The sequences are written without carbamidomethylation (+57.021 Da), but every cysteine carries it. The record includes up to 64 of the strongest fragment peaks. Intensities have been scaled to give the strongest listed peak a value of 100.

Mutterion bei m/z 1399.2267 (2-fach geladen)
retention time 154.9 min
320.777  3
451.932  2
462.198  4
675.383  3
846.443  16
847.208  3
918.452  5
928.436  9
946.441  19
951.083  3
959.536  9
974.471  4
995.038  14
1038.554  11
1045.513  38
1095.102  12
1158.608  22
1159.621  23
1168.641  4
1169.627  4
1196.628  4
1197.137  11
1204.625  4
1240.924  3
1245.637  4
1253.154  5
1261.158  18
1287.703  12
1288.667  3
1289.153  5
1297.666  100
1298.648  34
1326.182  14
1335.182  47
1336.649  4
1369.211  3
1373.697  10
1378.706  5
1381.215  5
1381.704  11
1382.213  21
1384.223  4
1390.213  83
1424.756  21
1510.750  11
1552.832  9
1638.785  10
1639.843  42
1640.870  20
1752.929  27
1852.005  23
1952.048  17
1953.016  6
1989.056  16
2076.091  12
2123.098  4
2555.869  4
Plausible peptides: {"FENAFLSHVISQHQSLLGNIRSDGK": "secure"}
Formula: C123H193N37O38
Theoretical neutral mass: 2796.4307 Da
Error: +2.9 ppm
Intensity explained: 75%
Backbone bonds with an ion: 18 of 24
Source protein: ATP synthase F(1) complex subunit alpha, mitochondrial (Atp5f1a, Q03265)
Taxon: Mus musculus
Precursor neutral mass: 2796.439 Da
Fragment ions:
320.777  3 ?
451.932  2 ?
462.198  4 b4
675.383  3 y6
846.443  16 y8
847.208  3 ?
918.452  5 a8
928.436  9 b8-H2O
946.441  19 b8
951.083  3 ?
959.536  9 y9
974.471  4 ?
995.038  14 y18²⁺
1038.554  11 y19²⁺
1045.513  38 b9
1095.102  12 y20²⁺
1158.608  22 b10
1159.621  23 y11
1168.641  4 y21²⁺
1169.627  4 ?
1196.628  4 b21²⁺
1197.137  11 b21²⁺+i
1204.625  4 ?
1240.924  3 ?
1245.637  4 b11
1253.154  5 ?
1261.158  18 y23²⁺
1287.703  12 y12
1288.667  3 b23-H2O²⁺
1289.153  5 b23-NH3²⁺
1297.666  100 b23²⁺
1298.648  34 ?
1326.182  14 b24²⁺
1335.182  47 ?
1336.649  4 ?
1369.211  3 ?
1373.697  10 b12
1378.706  5 ?
1381.215  5 ?
1381.704  11 ?
1382.213  21 ?
1384.223  4 ?
1390.213  83 p-H2O²⁺
1424.756  21 y13
1510.750  11 b13
1552.832  9 y14
1638.785  10 b14
1639.843  42 y15
1640.870  20 ?
1752.929  27 y16
1852.005  23 y17
1952.048  17 ?
1953.016  6 ?
1989.056  16 y18
2076.091  12 y19
2123.098  4 b19
2555.869  4 ?

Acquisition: Species sampled: Mus musculus. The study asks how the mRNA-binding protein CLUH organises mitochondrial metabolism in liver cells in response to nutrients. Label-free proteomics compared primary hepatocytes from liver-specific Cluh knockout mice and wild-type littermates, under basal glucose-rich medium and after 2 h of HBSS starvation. Sample details: material: primary hepatocytes; genotype: liver-specific Cluh knockout. The proteins were cleaved with trypsin. These are HCD spectra acquired on Q Exactive.